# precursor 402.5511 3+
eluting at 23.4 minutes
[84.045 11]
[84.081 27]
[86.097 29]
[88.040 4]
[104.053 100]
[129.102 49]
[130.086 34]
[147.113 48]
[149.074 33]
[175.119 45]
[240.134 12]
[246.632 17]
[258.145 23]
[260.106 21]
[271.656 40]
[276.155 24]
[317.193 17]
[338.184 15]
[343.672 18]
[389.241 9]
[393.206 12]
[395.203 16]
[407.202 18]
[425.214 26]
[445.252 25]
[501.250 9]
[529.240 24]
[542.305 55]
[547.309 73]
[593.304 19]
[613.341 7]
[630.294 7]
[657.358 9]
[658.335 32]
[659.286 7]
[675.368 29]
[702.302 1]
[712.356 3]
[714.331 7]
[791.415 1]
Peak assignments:
m/z 175.12: y1 +R
m/z 317.19: y3 +AA
m/z 445.25: y4 +Q
m/z 542.31: y5 +P
m/z 271.66: y5^2
m/z 613.34: y6 +A
m/z 425.21: b4
m/z 593.30: b6 +PA
m/z 407.20: b4-H2O
m/z 240.13: int(PAA)
m/z 84.05: imm Q-NH3
Best match: HSVTPAAPQAAR
ID confidence: 99%
Mods: none | Elemental formula: C51H84N18O16 | Mass error: +0.2 ppm | From protein: Protein Shroom3 (Shroom3, Q9QXN0) | Residues: 986-997 | Protein's organism: Mus musculus | Measured neutral mass: 1204.631 Da | Residues the ladder does not order: H1-T4, P5-A6

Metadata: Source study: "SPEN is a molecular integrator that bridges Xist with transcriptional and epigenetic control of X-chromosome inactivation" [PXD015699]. Organism of origin: Mus musculus. Experimental condition: material: nuclear extract; extract: GFP-trap immunoprecipitate. Proteolytic enzyme: trypsin. The spectra come from Q Exactive HF-X, and fragmentation was by HCD.